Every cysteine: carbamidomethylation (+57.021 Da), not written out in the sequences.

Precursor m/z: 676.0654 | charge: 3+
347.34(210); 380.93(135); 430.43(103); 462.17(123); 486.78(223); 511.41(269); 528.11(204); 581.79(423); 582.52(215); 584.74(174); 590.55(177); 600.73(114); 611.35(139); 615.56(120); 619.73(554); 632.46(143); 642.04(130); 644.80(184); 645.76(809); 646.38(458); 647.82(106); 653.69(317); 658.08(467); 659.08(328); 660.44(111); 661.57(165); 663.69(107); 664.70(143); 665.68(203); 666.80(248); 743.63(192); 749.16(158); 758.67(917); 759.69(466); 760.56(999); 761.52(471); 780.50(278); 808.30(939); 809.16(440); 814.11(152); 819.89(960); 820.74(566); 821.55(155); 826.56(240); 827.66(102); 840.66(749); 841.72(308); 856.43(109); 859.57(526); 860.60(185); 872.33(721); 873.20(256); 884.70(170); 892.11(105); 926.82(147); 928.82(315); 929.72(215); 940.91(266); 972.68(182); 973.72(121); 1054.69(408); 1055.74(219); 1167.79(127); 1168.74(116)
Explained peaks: y3 +TVK = 347.34, y4 +D = 462.17, y5 +K = 590.55, y7 +GI = 760.56, y7^2 = 380.93, y8 +V = 859.57, y8^2 = 430.43, y9 +I = 972.68, y9^2 = 486.78, y12^2 +EVE = 665.68, y14^2 +GE = 758.67, y15^2 +V = 808.30, y17^2 +VK(me) = 928.82, y17^3 = 619.73, b5 = 511.41, b8 +GEE = 826.56, b10 +VE = 1054.69, b10^2 = 528.11, b11 +I = 1167.79, b11^2 = 584.74, b16^2 = 840.66, b18^2 +TV = 940.91, y7 isotope = 761.52, b8 isotope = 827.66, y8 isotope = 860.60, y9 isotope = 973.72, b10 isotope = 1055.74, b11 isotope = 1168.74
Best candidate: GIVK(me)VGEEVEIVGIKDTVK
How sure: 70%
Also possible: none
Measured neutral mass: 2025.174 Da

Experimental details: Protease for the digest: trypsin. These are CID spectra acquired on LTQ Orbitrap Elite. Fragments were measured at unit resolution, so match them within 0.5 m/z.